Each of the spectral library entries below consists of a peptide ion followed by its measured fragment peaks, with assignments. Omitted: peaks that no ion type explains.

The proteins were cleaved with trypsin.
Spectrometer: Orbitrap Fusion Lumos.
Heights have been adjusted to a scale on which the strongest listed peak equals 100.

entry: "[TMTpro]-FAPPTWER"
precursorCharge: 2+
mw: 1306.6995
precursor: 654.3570
mz: [175.118, 287.134, 296.160, 304.161, 305.214, 424.287, 452.283, 473.214, 490.239, 495.324, 523.319, 611.281, 645.353, 768.364, 785.392, 800.458, 818.472, 838.418, 839.403, 856.433, 1004.549]
rel_int: [44, 5, 7, 8, 39, 19, 65, 9, 9, 9, 100, 14, 13, 65, 72, 8, 31, 5, 11, 46, 6]
ann: ["y(1)", "y(2)-17", "internal PPT", "y(2)", "cleaved tag", "a(1)", "b(1)", "y(3)-17", "y(3)", "a(2)", "b(2)", "internal PPTWE", "prec-18^2", "y(6)-17", "y(6)", "b(5)-18", "b(5)", "y(7)-18", "y(7)-17", "y(7)", "b(6)"]
P(correct): 99%

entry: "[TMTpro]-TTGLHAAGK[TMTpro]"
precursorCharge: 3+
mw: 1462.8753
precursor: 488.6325
mz: [110.071, 209.103, 305.214, 394.242, 398.735, 406.262, 407.740, 443.259, 451.319, 507.308, 508.341, 546.319, 564.331, 579.378, 649.420, 650.416, 677.415, 786.475, 787.476, 814.471, 885.515, 956.550]
rel_int: [66, 5, 5, 12, 2, 4, 34, 12, 7, 4, 27, 3, 39, 45, 35, 38, 100, 1, 3, 6, 2, 1]
ann: ["immonium H", "internal HA", "cleaved tag", "y(5)^2", "b(5)-18^2", "b(1)", "b(5)^2", "b(6)^2", "y(1)", "b(2)", "y(2)", "b(3)-18", "b(3)", "y(3)", "a(4)", "y(4)", "b(4)", "a(5)", "y(5)", "b(5)", "b(6)", "b(7)"]
P(correct): 99%

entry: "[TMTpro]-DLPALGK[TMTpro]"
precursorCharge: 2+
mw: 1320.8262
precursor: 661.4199
mz: [305.214, 420.241, 451.319, 505.331, 508.341, 533.326, 621.423, 630.376, 652.411, 701.415, 789.513, 814.492, 871.516, 902.600]
rel_int: [31, 80, 100, 13, 37, 38, 26, 10, 12, 18, 65, 11, 11, 23]
ann: ["cleaved tag", "b(1)", "y(1)", "a(2)", "y(2)", "b(2)", "y(3)", "b(3)", "prec-18^2", "b(4)", "y(5)", "b(5)", "b(6)", "y(6)"]
P(correct): 99%

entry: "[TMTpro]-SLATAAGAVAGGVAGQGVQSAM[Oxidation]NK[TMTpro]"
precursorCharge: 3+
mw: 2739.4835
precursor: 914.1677
mz: [285.154, 305.213, 314.145, 342.174, 356.192, 451.320, 505.328, 565.362, 576.368, 659.402, 677.414, 730.438, 748.450, 819.489, 876.508, 919.547, 947.547, 1046.617, 1117.653, 1174.675, 1231.695, 1330.767, 1401.788]
rel_int: [15, 8, 10, 8, 8, 38, 9, 61, 25, 10, 24, 10, 36, 35, 38, 7, 100, 63, 38, 19, 22, 24, 15]
ann: ["internal QGV", "cleaved tag", "internal AGQG", "internal GQGV", "internal VAGQ", "y(1)", "b(2)", "y(2)", "b(3)", "b(4)-18", "b(4)", "b(5)-18", "b(5)", "b(6)", "b(7)", "a(8)", "b(8)", "b(9)", "b(10)", "b(11)", "b(12)", "b(13)", "b(14)"]
P(correct): 99%

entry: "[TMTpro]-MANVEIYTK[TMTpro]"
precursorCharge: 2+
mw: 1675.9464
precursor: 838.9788
mz: [305.214, 408.260, 436.254, 451.319, 479.297, 507.291, 552.366, 593.340, 621.334, 692.408, 715.430, 720.402, 821.453, 828.514, 829.969, 830.467, 849.444, 934.532, 939.547, 945.506, 957.557, 962.528, 1056.626, 1097.598, 1125.588, 1170.659, 1208.637, 1226.646, 1241.704]
rel_int: [23, 19, 55, 42, 4, 24, 41, 8, 57, 11, 71, 43, 8, 36, 12, 17, 100, 7, 6, 5, 29, 73, 14, 3, 27, 13, 5, 15, 17]
ann: ["cleaved tag", "a(1)", "b(1)", "y(1)", "a(2)", "b(2)", "y(2)", "a(3)", "b(3)", "a(4)", "y(3)", "b(4)", "a(5)", "y(4)", "prec-18^2", "prec-17^2", "b(5)", "a(6)", "y(5)-18", "b(6)-17", "y(5)", "b(6)", "y(6)", "a(7)", "b(7)", "y(7)", "b(8)-18", "b(8)", "y(8)"]
P(correct): 99%